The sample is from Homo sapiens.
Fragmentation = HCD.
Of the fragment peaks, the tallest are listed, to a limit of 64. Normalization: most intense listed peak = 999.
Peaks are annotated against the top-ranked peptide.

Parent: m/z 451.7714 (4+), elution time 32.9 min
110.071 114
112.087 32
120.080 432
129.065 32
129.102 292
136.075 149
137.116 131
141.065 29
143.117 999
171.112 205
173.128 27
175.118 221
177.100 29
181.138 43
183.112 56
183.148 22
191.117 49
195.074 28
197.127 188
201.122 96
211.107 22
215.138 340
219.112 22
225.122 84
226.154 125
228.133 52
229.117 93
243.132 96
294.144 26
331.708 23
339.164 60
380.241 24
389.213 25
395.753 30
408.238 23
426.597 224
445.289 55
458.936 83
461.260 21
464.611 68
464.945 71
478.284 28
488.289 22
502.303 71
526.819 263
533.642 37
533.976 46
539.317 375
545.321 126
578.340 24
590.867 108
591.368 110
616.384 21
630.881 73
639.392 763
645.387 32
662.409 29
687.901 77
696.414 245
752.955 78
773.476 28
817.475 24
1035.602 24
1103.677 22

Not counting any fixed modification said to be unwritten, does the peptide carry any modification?
No modifications to list.

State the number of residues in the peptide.
Residue count: 15.

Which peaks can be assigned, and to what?
112.087 (imm(R-NH3)), 120.080 (imm(F)), 136.075 (imm(Y)), 143.117 (a_2), 171.112 (b_2), 175.118 (y_1), 201.122 (int. VE-CO), 211.107 (int. VE-H2O), 215.138 (int. EL-CO), 225.122 (int. EL-H2O), 226.154 (int. PK), 228.133 (int. LN), 229.117 (int. VE), 243.132 (int. EL), 331.708 (y_5++), 395.753 (y_6++), 426.597 (y_10+++), 445.289 (y_7++), 461.260 (y_3-NH3), 464.611 (y_11+++), 464.945 (y_11+++ isotope), 478.284 (y_3), 502.303 (y_12+++), 526.819 (y_8++), 545.321 (y_13+++), 578.340 (y_14+++), 590.867 (y_9++), 591.368 (y_4), 630.881 (y_10-NH3++), 639.392 (y_10++), 662.409 (y_5), 687.901 (y_11-NH3++), 696.414 (y_11++), 752.955 (y_12++), 773.476 (y_6-NH3), 817.475 (y_13++), 1035.602 (y_8-NH3)

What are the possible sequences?
AVELNPKYVKALFRR
Certainty: 0.99
Other possibilities: -

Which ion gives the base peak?
The peak at m/z 143.117 comes from a_2, that is, the first 2 residues (AV), charge 1+, minus CO.

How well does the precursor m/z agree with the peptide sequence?
Compared with the calculated m/z (451.7703), the error amounts to +2.5 ppm.